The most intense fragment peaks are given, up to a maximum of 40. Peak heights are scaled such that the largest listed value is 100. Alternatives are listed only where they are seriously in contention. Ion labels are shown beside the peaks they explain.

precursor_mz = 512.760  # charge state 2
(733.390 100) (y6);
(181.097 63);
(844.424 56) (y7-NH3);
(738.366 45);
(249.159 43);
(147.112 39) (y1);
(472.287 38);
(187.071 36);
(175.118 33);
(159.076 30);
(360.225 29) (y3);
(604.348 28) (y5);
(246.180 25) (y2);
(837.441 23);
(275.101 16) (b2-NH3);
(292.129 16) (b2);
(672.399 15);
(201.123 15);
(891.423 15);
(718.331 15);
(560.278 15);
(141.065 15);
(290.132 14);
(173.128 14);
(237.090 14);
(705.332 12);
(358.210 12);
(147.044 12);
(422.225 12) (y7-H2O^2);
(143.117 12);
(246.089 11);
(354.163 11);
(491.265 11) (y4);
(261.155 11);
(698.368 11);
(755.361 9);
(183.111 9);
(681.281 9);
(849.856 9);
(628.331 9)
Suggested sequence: YQELMNVK (0.99)
Chemical formula: C45H73N11O14S

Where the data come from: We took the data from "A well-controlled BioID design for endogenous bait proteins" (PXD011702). Sample: Homo sapiens. Enzyme used for proteolysis: trypsin. The peptides were measured on Q Exactive. Fragment peaks have been charge-reduced to 1+ wherever their charge could be determined.